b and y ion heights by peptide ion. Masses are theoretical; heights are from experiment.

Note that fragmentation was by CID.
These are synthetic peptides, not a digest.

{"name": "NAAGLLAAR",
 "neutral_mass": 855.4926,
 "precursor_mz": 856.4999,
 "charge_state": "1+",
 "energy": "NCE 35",
 "peak_mz": [246.1561,257.1244,314.1459,317.1932,427.2299,430.2773,540.3140,543.3613,600.3828,611.3511,671.4199,682.3882,742.4570],
 "rel": [5,14,40,29,95,33,100,29,55,88,76,62,86],
 "ion": ["y2","b3","b4","y3","b5","y4","b6","y5","y6","b7","y7","b8","y8"]}

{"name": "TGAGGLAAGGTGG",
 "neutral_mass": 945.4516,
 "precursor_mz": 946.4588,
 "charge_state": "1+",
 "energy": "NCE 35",
 "peak_mz": [419.1885,457.2405,490.2256,528.2776,599.3148,603.3097,656.3362,660.3311,713.3577,717.3526,788.3897,814.4053,845.4112,871.4268],
 "rel": [4,4,19,27,42,12,21,12,17,31,31,67,6,100],
 "ion": ["y6","b6","y7","b7","b8","y8","b9","y9","b10","y10","y11","b11","y12","b12"]}

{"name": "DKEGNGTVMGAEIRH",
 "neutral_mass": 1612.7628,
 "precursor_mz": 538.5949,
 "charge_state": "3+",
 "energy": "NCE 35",
 "peak_mz": [156.0768,213.1346,244.1292,277.6559,312.1779,313.1745,341.6852,351.6563,373.1718,401.1905,407.2054,425.2619,430.1932,456.7396,466.7108,495.2215,507.2635,530.7401,544.2361,554.3045,592.7957,595.2614,601.2576,621.3064,625.3416,651.8033,682.3631,685.8277,702.3053,729.8539,749.8752,801.3737,813.4036,912.4720,932.4142,989.4357,1060.4728,1189.5154],
 "rel": [4,3,8,1,11,12,21,2,7,4,27,33,3,13,4,17,11,5,1,26,4,3,2,41,18,2,79,100,10,77,2,27,33,3,7,3,2,2],
 "ion": ["y1","y3(2+)","b2","y4(2+)","y2","y5(2+)","y6(2+)","b7(2+)","b3","b8(2+)","y7(2+)","y3","b4","y8(2+)","b9(2+)","b10(2+)","y9(2+)","b11(2+)","b5","y4","y11(2+)","b12(2+)","b6","y12(2+)","y5","b13(2+)","y6","y13(2+)","b7","b14(2+)","y14(2+)","b8","y7","y8","b9","b10","b11","b12"]}

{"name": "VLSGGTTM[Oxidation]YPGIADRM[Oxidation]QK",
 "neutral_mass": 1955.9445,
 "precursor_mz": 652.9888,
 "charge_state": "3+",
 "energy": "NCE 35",
 "peak_mz": [213.1598,289.6576,300.1918,515.2824,516.2687,578.3079,671.3181,721.8420,772.3658,800.8765,829.3873,841.8975,872.9033,929.4453],
 "rel": [5,1,1,2,2,2,3,9,8,11,18,3,100,4],
 "ion": ["b2","y4(2+)","b3","b6","y9(2+)","y4","y11(2+)","y12(2+)","y13(2+)","y14(2+)","y15(2+)","b16(2+)","y16(2+)","y17(2+)"]}

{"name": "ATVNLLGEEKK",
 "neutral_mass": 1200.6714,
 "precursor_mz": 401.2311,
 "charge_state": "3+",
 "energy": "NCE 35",
 "peak_mz": [173.0921,275.2078,386.2034,465.7664,515.3006,565.8244,590.3144],
 "rel": [7,2,1,10,100,20,3],
 "ion": ["b2","y2","b4","y8(2+)","y9(2+)","y10(2+)","y5"]}

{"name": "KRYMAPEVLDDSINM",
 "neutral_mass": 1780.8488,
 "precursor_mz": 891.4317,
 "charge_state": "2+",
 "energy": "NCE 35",
 "peak_mz": [264.1013,285.2033,377.1853,438.7234,448.2667,464.2173,488.2577,544.7997,579.3072,602.3132,650.3443,659.8267,694.2712,703.3427,747.3970,759.8847,807.3553,816.9061,827.3842,876.4396,906.4237,975.5081,1035.4663,1088.5922,1132.5190,1203.5562,1318.6460,1334.5967,1405.6780,1497.6600,1518.7621,1653.7611],
 "rel": [8,3,4,2,2,5,4,11,25,13,79,30,32,35,6,100,86,74,35,30,3,59,1,56,46,80,47,5,8,3,19,4],
 "ion": ["y2","b2","y3","b7(2+)","b3","y4","b8(2+)","b9(2+)","b4","b10(2+)","b5","b11(2+)","y6","b12(2+)","b6","b13(2+)","y7","b14(2+)","y14(2+)","b7","y8","b8","y9","b9","y10","y11","b11","y12","b12","y13","b13","y14"]}

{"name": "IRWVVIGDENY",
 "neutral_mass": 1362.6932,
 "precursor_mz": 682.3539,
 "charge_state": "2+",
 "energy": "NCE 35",
 "peak_mz": [270.1924,296.1241,425.1667,456.2718,470.2742,534.7955,540.1936,555.3401,591.8170,597.2151,625.8118,654.4086,710.2991,767.4927,809.3676,824.5141,908.4360,939.5411,1068.5836,1094.5153,1182.6266],
 "rel": [5,8,4,3,3,5,4,32,34,42,7,85,53,100,25,7,3,13,17,8,7],
 "ion": ["b2","y2","y3","b3","b8(2+)","b9(2+)","y4","b4","b10(2+)","y5","y10(2+)","b5","y6","b6","y7","b7","y8","b8","b9","y9","b10"]}

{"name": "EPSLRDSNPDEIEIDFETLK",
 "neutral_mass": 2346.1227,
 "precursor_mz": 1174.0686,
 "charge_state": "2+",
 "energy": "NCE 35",
 "peak_mz": [361.2445,490.2871,620.7756,637.3555,698.3468,752.3825,865.4666,882.9124,899.4218,929.4287,960.9629,994.5092,996.4745,1017.5049,1044.4739,1061.0210,1101.0159,1107.5933,1111.5015,1236.6359,1240.5441,1353.6281,1448.7156,1482.6707,1595.7548,1649.7905,1710.7817],
 "rel": [4,4,4,48,8,17,15,15,10,4,2,15,6,2,8,6,12,10,100,21,8,8,10,8,8,4,12],
 "ion": ["y3","y4","b11(2+)","y5","b6","y6","y7","y15(2+)","b8","b16(2+)","y16(2+)","y8","b9","y17(2+)","b18(2+)","y18(2+)","b19(2+)","y9","b10","y10","b11","b12","y12","b13","b14","y14","b15"]}

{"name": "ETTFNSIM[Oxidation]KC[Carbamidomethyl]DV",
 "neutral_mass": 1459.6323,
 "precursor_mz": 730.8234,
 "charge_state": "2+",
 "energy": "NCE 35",
 "peak_mz": [233.1132,393.1439,479.2137,521.2388,534.7551,565.2545,593.2566,614.7704,615.7783,666.3021,668.2742,672.2839,680.2886,781.3583,793.3727,868.3903,940.4081,982.4332,1068.5031,1129.5016,1228.5337,1230.5493],
 "rel": [2,6,2,21,11,3,3,14,13,2,19,100,3,6,2,12,5,10,7,3,3,3],
 "ion": ["y2","y3","b4","y4","b9(2+)","y9(2+)","b5","b10(2+)","y10(2+)","y11(2+)","y5","b11(2+)","b6","y6","b7","y7","b8","y8","b9","y9","b10","y10"]}

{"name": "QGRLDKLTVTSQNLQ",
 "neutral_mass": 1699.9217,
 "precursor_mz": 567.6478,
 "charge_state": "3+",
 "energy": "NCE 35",
 "peak_mz": [260.1605,456.7667,506.3009,556.8248,589.2940,600.3408,664.3701,690.3417,721.3915,777.9335],
 "rel": [2,2,7,31,1,2,4,2,35,100],
 "ion": ["y2","b8(2+)","b9(2+)","b10(2+)","y5","b11(2+)","b12(2+)","y6","b13(2+)","b14(2+)"]}

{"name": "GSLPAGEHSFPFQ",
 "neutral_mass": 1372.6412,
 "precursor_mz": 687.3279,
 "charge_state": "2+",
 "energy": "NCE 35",
 "peak_mz": [294.1448,391.1976,426.2347,538.2660,540.7591,558.7591,612.2988,614.2933,615.3011,625.2980,658.8171,749.3577,762.3569,836.3897,891.3995,948.4210,983.4581,1019.4581,1080.5109,1116.5109,1227.5793],
 "rel": [4,40,1,3,2,100,2,11,8,2,5,2,4,2,2,8,65,2,3,18,18],
 "ion": ["y2","y3","b5","y4","b11(2+)","y10(2+)","b7","b12(2+)","y11(2+)","y5","y12(2+)","b8","y6","b9","y7","y8","b10","y9","b11","y10","b12"]}

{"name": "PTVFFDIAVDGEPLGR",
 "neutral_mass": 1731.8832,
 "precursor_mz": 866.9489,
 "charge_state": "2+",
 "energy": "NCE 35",
 "peak_mz": [298.1761,442.2773,445.2445,571.3198,592.3130,628.3413,707.3399,743.3682,820.4240,842.4366,891.4611,913.4738,990.5295,1026.5579,1105.5564,1141.5848,1162.5779,1288.6532,1291.6205,1435.7216,1501.7573,1558.7788],
 "rel": [2,46,4,6,6,68,23,65,19,48,26,100,19,39,29,49,3,40,21,14,3,1],
 "ion": ["b3","y4","b4","y5","b5","y6","b6","y7","b7","y8","b8","y9","b9","y10","b10","y11","b11","y12","b12","y13","b14","b15"]}